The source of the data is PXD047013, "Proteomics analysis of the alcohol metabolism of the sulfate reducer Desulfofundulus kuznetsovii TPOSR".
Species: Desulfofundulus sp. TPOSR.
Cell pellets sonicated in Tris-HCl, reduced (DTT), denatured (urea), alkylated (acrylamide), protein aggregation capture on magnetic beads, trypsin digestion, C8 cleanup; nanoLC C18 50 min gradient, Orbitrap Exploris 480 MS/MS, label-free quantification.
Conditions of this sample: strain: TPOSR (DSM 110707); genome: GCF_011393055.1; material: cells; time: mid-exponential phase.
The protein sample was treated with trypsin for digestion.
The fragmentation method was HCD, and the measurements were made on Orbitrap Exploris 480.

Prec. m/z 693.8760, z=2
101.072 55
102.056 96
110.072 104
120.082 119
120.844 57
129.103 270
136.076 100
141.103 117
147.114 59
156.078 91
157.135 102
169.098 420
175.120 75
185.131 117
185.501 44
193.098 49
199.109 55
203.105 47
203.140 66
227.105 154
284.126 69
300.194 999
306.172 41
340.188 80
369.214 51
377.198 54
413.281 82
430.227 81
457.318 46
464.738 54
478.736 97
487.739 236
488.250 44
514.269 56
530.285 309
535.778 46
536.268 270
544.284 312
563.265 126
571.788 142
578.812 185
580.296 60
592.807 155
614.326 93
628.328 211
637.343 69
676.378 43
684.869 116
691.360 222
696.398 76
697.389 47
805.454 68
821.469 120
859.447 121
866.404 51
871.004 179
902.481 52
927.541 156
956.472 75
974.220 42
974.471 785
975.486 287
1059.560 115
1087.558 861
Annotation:
m/z 203.140: y2+
m/z 300.194: y3+
m/z 413.281: y4+
m/z 696.398: y7+
m/z 377.198: b3+
m/z 563.265: b5+
m/z 691.360: b6+
m/z 859.447: b8+
m/z 430.227: b8++
m/z 974.471: b9+
m/z 487.739: b9++
m/z 1087.558: b10+
m/z 544.284: b10++
m/z 592.807: b11++
m/z 628.328: b12++
m/z 185.131: y2-H2O+
m/z 956.472: b9-H2O+
m/z 478.736: b9-H2O++
m/z 535.778: b10-NH3++
m/z 193.098: a2+
m/z 1059.560: a10+
m/z 684.869: precursor-H2O++
m/z 141.103: int PA-CO
m/z 169.098: int PA
m/z 284.126: int PAD
m/z 102.056: imm(E)
m/z 136.076: imm(Y)
Best hit: GYRGEKPADLPAL
Estimated confidence: very high, 99%
Other candidates: n/a
Modified residues: none
Calculated monoisotopic mass: 1385.7303 Da
Intensity explained: 61%
Bonds covered: 8 of 12
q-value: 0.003
Order not fixed by the main ion series: G1-R3, G4-E5, P7-A8